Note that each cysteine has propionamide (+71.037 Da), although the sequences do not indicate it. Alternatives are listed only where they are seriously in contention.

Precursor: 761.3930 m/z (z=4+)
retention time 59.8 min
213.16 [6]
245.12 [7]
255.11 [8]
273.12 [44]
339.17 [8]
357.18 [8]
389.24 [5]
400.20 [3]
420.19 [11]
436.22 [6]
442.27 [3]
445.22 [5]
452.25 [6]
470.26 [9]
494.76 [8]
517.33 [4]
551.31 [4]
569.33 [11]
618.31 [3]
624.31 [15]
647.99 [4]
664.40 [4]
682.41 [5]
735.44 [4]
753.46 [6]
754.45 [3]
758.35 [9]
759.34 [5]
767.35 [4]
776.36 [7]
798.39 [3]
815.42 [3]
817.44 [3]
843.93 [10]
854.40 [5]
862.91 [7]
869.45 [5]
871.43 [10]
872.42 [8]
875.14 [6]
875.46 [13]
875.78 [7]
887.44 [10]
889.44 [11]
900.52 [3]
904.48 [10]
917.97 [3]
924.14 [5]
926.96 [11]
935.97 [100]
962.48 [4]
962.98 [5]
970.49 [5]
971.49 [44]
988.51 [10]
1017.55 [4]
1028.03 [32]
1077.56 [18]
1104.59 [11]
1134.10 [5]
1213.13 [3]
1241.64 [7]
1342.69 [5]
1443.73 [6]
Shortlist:
1) NSAFPTGTIVLAPSGWTTHSISNGEKLEK - 0.99
Modifications: none
Molecular formula: C135H212N36O44
Theoretical neutral mass: 3041.5458 Da
Precursor error: -1.0 ppm
Intensity explained: 81%
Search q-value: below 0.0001
From protein: Prostaglandin reductase 1 (PTGR1, Q3SZJ4)
Stretches of unproven order: N1-A3, P5-T6, G7-T8, N23-E25, L27-K29
Ion assignments:
m/z 213.16: internal IV
m/z 245.12: a3
m/z 255.11: b3-H2O
m/z 273.12: b3
m/z 357.18: internal PTGT
m/z 389.24: y3
m/z 420.19: b4
m/z 470.26: internal PTGTI
m/z 517.33: y4
m/z 569.33: internal PTGTIV
m/z 624.31: y17^3+
m/z 647.99: y18^3+
m/z 758.35: b8-H2O
m/z 759.34: b8-NH3
m/z 776.36: b8
m/z 815.42: y14^2+
m/z 817.44: y7
m/z 843.93: y15^2+
m/z 871.43: b9-H2O
m/z 872.42: b9-NH3
m/z 875.14: y25^3+
m/z 887.44: y16^2+
m/z 889.44: b9
m/z 904.48: y8
m/z 924.14: y26^3+
m/z 926.96: y17-H2O^2+
m/z 935.97: y17^2+
m/z 962.48: y18-H2O^2+
m/z 962.98: y18-NH3^2+
m/z 970.49: b10-H2O
m/z 971.49: y18^2+
m/z 988.51: b10
m/z 1017.55: y9
m/z 1028.03: y19^2+
m/z 1077.56: y20^2+
m/z 1104.59: y10
m/z 1134.10: y21^2+
m/z 1213.13: y23^2+
m/z 1241.64: y11
m/z 1342.69: y12
m/z 1443.73: y13

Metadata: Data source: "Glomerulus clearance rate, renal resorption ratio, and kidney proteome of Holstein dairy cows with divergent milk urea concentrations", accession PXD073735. Source organism: Bos taurus. The sample: strain: German Holstein; material: kidney cortex and medulla; medium: total mixed ration, 15% crude protein. The digesting enzyme was trypsin. Mass spectrometer: Q Exactive HF.